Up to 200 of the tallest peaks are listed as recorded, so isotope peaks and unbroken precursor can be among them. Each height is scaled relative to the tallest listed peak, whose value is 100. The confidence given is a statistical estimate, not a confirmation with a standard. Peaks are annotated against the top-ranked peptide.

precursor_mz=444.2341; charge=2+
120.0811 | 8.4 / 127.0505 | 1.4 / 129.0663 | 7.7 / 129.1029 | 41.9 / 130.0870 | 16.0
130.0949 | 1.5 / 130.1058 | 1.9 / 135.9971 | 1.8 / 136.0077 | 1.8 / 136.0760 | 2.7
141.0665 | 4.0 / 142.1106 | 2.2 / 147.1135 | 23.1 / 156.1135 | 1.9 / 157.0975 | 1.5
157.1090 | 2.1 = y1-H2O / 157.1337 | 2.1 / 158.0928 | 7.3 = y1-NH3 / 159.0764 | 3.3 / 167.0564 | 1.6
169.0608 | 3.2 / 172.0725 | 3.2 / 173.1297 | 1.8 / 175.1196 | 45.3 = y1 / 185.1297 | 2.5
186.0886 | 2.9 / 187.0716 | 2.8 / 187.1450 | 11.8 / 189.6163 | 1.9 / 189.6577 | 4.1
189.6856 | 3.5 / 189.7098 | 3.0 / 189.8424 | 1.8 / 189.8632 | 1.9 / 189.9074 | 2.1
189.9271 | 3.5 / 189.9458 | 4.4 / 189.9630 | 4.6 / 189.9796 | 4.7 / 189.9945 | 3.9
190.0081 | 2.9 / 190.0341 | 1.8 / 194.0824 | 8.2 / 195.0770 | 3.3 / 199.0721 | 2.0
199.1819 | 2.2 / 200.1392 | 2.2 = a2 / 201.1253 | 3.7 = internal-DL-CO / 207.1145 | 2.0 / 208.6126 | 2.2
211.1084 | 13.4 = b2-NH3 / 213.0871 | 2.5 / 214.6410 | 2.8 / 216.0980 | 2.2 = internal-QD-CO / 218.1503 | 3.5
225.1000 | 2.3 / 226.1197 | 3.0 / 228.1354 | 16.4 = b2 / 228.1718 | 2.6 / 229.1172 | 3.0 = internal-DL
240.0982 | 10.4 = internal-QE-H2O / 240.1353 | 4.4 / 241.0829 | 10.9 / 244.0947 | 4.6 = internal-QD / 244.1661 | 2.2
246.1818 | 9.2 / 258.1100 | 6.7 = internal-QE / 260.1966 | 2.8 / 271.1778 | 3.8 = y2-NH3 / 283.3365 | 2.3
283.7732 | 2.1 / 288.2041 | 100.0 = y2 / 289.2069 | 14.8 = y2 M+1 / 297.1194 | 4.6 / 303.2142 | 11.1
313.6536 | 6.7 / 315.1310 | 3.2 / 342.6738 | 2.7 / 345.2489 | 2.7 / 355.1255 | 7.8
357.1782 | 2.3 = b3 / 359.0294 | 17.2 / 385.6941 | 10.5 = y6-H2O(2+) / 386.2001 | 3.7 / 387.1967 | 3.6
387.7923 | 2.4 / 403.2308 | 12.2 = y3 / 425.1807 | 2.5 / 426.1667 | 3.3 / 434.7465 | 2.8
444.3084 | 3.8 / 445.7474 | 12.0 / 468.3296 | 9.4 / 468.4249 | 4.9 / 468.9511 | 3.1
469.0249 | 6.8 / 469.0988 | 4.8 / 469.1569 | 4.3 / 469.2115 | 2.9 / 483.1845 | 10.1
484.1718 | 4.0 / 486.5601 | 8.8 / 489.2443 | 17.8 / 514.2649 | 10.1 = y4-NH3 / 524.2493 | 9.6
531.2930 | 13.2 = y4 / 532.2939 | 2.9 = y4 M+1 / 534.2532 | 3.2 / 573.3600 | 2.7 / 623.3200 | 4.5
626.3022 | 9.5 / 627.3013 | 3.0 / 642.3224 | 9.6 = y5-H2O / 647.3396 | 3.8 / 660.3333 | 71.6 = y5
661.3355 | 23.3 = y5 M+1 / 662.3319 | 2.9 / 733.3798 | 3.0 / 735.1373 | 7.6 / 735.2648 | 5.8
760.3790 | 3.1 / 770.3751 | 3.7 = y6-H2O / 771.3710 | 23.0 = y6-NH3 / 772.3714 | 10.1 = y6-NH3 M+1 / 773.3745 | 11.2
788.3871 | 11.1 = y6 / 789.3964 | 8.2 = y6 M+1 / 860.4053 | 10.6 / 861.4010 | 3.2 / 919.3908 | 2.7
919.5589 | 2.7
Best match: VQEQDLR, probability 99%
Theoretical neutral mass: 886.4508 Da; Backbone bonds with an ion: 6 of 6; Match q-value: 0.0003; From protein: Chromodomain-helicase-DNA-binding protein 1-like (CHD1L, Q86WJ1); Organism: Homo sapiens; Stretches of unproven order: none

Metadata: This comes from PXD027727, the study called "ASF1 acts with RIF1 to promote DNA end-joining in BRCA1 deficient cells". Sample from Homo sapiens. Recorded for this sample: strain: HEK293T; material: cells; genotype: SFB tag knock-in at endogenous RIF1 N-terminus; treatment: bait: SFB-RIF1; extract: chromatin fraction, tandem affinity purification. Proteins were proteolysed with trypsin. The peptide ions were fragmented by HCD; the mass spectrometer was Q Exactive HF.